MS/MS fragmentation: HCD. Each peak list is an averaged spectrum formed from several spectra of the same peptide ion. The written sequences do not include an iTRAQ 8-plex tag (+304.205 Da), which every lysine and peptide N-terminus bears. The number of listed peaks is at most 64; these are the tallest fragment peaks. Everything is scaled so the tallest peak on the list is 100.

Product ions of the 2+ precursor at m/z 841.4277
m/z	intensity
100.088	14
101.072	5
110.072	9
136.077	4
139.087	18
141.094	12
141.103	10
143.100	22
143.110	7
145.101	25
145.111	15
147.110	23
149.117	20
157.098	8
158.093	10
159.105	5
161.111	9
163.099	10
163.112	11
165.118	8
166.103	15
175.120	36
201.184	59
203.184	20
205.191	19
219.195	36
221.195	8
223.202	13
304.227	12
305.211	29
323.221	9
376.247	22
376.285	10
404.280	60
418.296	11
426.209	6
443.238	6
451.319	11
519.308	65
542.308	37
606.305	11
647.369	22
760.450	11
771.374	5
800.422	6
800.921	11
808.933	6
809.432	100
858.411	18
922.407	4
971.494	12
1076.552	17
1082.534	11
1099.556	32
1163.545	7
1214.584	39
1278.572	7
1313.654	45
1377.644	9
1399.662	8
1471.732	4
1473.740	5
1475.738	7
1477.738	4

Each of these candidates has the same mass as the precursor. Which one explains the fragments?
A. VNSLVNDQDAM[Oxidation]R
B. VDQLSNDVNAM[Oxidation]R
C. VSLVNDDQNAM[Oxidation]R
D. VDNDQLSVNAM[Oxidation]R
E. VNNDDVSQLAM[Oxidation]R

Best fit: B
Matches (b and y ions) = 3 for A, 10 for B, 3 for C, 7 for D and 3 for E.

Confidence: 99%
Labelled peaks: immonium Q (101.07) | y1-NH3 (158.09) | y1 (175.12) | tag ion (305.21) | a1 (376.29) | b1 (404.28) | y4-CH4SO (443.24) | b2 (519.31) | y5-CH4SO (542.31) | y5 (606.31) | b3 (647.37) | b4 (760.45) | y7-CH4SO (771.37) | precursor-CH4SO++ (809.43) | y8-CH4SO (858.41) | y8 (922.41) | y9-CH4SO (971.49) | b7 (1076.55) | y10-CH4SO (1099.56) | y10 (1163.55) | y11-CH4SO (1214.58) | y11 (1278.57)